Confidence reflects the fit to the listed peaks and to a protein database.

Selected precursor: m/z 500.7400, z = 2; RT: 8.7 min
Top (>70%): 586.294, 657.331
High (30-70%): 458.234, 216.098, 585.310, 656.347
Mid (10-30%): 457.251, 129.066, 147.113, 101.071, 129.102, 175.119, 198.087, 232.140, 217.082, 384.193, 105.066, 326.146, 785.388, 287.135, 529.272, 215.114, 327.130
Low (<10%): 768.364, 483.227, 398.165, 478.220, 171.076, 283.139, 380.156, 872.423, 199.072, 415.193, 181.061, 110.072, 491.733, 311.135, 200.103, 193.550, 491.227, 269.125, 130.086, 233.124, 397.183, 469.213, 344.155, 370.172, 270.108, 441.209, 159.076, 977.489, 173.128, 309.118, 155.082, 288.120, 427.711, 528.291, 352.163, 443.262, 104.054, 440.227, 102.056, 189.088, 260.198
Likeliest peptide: GASQAGAPQ(deam)GR
Estimated confidence: highly likely
Other contenders: none close
Mods: deamidation on Q9
Error: -7.9 ppm
Protein: Gelsolin (GSN, P06396)
Position in protein: 33-43
Neutral mass: 999.465 Da
Residues whose order the peaks leave open: G1-A2, P8-Q9
Peak labels: 101.071 = a2; 129.066 = b2; 159.076 = AS internal; 175.119 = y1; 198.087 = b3-H2O; 200.103 = QA internal; 215.114 = y2-NH3; 216.098 = b3; 232.140 = y2; 269.125 = ASQ-H2O internal; 287.135 = ASQ internal; 326.146 = b4-H2O; 327.130 = b4-NH3; 344.155 = b4; 397.183 = b5-H2O; 398.165 = b5-NH3; 415.193 = b5; 427.711 = y9-H2O++; 440.227 = y4-H2O; 441.209 = y4-NH3; 458.234 = y4; 491.733 = precursor-H2O++; 529.272 = y5; 586.294 = y6; 657.331 = y7; 768.364 = y8-NH3; 785.388 = y8; 872.423 = y9

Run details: Origin (species): Homo sapiens. Recorded for this sample: material: blood plasma; clinical group: obesity; extract: undepleted plasma digest. Proteins were proteolysed with trypsin. Method used for fragmentation: HCD.